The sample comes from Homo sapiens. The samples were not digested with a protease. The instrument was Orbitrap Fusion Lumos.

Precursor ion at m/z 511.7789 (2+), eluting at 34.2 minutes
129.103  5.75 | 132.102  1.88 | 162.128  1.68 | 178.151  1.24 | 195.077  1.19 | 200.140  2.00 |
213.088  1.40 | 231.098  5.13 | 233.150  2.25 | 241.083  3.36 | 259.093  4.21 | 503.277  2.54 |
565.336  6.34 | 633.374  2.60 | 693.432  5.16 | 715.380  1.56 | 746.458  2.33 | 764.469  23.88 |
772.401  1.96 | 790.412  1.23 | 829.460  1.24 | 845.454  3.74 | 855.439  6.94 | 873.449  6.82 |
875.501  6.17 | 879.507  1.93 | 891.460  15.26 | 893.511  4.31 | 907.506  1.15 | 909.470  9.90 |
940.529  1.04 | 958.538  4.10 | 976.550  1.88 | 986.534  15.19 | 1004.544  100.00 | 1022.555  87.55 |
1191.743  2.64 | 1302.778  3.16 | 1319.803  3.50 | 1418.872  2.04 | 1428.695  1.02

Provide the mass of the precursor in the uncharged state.
It comes to 1021.543 Da, via (m/z − 1.00728) × 2.

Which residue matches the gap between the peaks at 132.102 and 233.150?
Gap of 101.048 observed, consistent with residue mass 101.048 for threonine (T).

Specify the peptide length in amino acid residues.
The peptide has 9 residues.

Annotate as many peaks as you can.
132.102 y(1) | 233.150 y(2) | 565.336 y(5) | 693.432 y(6) | 764.469 y(7) | 893.511 y(8) | 259.093 b(2) | 790.412 b(7) | 891.460 b(8) | 746.458 y(7)-H2O | 875.501 y(8)-H2O | 241.083 b(2)-H2O | 715.380 b(6)-H2O | 772.401 b(7)-H2O | 873.449 b(8)-H2O | 231.098 a(2) | 1022.555 precursor

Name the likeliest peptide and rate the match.
1. EEAKKFGTI (99%)